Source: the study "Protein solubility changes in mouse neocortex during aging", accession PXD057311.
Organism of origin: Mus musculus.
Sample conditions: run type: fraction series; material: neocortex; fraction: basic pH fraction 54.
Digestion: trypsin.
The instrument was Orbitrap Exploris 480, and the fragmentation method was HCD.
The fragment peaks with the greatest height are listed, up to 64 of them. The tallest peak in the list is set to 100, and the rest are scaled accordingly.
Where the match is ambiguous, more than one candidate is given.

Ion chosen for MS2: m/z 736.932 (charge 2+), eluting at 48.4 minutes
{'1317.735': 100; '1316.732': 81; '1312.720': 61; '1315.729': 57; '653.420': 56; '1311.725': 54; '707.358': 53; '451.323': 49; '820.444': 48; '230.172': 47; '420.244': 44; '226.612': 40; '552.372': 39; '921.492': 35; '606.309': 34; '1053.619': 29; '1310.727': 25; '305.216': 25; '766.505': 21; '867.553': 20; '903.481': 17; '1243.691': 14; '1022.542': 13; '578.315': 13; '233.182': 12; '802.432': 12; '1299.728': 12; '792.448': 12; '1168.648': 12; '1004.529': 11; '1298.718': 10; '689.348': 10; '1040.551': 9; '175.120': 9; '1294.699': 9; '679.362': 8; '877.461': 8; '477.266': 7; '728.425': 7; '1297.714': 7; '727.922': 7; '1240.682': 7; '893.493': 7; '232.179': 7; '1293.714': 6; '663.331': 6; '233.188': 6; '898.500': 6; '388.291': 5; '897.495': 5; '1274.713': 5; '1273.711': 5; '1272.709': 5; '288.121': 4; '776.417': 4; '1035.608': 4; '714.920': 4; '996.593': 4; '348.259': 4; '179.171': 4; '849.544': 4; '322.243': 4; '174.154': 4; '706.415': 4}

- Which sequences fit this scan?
  (tmtpro)-DGETLTTK(tmtpro) (prob. 99%)

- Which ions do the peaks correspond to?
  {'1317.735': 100 [unknown]; '1316.732': 81 [unknown]; '1312.720': 61 [unknown]; '1315.729': 57 [unknown]; '653.420': 56 [y3]; '1311.725': 54 [unknown]; '707.358': 53 [b4]; '451.323': 49 [y1]; '820.444': 48 [b5]; '230.172': 47 [unknown]; '420.244': 44 [b1]; '226.612': 40 [unknown]; '552.372': 39 [y2]; '921.492': 35 [b6]; '606.309': 34 [b3]; '1053.619': 29 [y7]; '1310.727': 25 [unknown]; '305.216': 25 [cleaved tag]; '766.505': 21 [y4]; '867.553': 20 [y5]; '903.481': 17 [b6-H2O]; '1243.691': 14 [unknown]; '1022.542': 13 [b7]; '578.315': 13 [a3]; '233.182': 12 [unknown]; '802.432': 12 [b5-H2O]; '1299.728': 12 [unknown]; '792.448': 12 [a5]; '1168.648': 12 [unknown]; '1004.529': 11 [b7-H2O]; '1298.718': 10 [unknown]; '689.348': 10 [b4-H2O]; '1040.551': 9 [unknown]; '175.120': 9 [unknown]; '1294.699': 9 [unknown]; '679.362': 8 [a4]; '877.461': 8 [unknown]; '477.266': 7 [b2]; '728.425': 7 [p-NH3^2+]; '1297.714': 7 [unknown]; '727.922': 7 [p-H2O^2+]; '1240.682': 7 [unknown]; '893.493': 7 [a6]; '232.179': 7 [unknown]; '1293.714': 6 [unknown]; '663.331': 6 [unknown]; '233.188': 6 [unknown]; '898.500': 6 [unknown]; '388.291': 5 [unknown]; '897.495': 5 [unknown]; '1274.713': 5 [unknown]; '1273.711': 5 [unknown]; '1272.709': 5 [unknown]; '288.121': 4 [int. GET]; '776.417': 4 [unknown]; '1035.608': 4 [y7-H2O]; '714.920': 4 [unknown]; '996.593': 4 [y6]; '348.259': 4 [unknown]; '179.171': 4 [unknown]; '849.544': 4 [y5-H2O]; '322.243': 4 [unknown]; '174.154': 4 [unknown]; '706.415': 4 [unknown]}

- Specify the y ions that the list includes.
  y1, y2, y3, y4, y5, y6 and y7.

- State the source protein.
  Adrenodoxin, mitochondrial (Fdx1, P46656), residues 79 to 86.

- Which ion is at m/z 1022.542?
  m/z 1022.542 is assigned as b7, that is, the first 7 residues (DGETLTT), charge 1+.

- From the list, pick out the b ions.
  b1, b2, b3, b4, b5, b6 and b7.